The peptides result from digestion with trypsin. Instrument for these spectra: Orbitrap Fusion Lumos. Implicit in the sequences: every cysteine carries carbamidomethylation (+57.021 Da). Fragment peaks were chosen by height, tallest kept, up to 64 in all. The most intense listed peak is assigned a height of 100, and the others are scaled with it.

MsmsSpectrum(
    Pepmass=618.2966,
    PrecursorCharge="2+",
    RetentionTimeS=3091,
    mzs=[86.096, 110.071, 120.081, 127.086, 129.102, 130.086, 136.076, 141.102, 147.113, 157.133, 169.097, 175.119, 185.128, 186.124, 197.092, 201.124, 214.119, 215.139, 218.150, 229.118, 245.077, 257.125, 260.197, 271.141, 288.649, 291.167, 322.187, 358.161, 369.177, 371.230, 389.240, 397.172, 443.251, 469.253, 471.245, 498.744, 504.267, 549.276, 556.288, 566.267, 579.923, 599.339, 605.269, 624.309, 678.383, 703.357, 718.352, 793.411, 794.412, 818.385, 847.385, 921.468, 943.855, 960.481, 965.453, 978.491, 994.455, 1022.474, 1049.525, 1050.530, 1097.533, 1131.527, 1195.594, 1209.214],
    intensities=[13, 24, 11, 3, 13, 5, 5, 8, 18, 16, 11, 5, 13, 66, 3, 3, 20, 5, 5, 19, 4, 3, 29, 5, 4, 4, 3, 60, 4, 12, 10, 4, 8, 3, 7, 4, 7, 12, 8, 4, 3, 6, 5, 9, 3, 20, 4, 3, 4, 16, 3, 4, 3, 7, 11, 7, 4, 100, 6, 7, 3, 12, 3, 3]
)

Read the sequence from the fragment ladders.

From precursor m/z 618.2966 and charge 2+, the neutral mass comes to 1234.579 Da.

In the y series, reading runs from the C-terminus and begins at water plus a proton (19.018):
y1 175.119: +156.101 = R
y2 322.187: +147.068 = F
y3 469.253: +147.066 = F
y4 556.288: +87.035 = S
y5 703.357: +147.069 = F
y6 818.385: +115.028 = D
y7 965.453: +147.068 = F
y8 1022.474: +57.021 = G
Intact peptide (MH+) less the final y ion: 213.11 = a gap consistent with G + R, or N + V

b ions in order from the N-terminus, measured from a proton (1.007):
b2 214.119: +213.112 = a gap consistent with G + R, or N + V
b3 271.141: +57.022 = G

Result: [213.112 Da]GFDFSFFR, incomplete where a mass is shown.

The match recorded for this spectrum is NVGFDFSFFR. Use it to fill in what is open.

213.112 = NV (calculated 213.111)
Peptide mass: 1234.577 Da (calculated).

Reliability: very high, 99%
Ion assignments: 120.081 -> imm(F), 175.119 -> y1, 186.124 -> a2, 197.092 -> b2-NH3, 214.119 -> b2, 271.141 -> b3, 322.187 -> y2, 469.253 -> y3, 556.288 -> y4, 703.357 -> y5, 818.385 -> y6, 965.453 -> y7, 1022.474 -> y8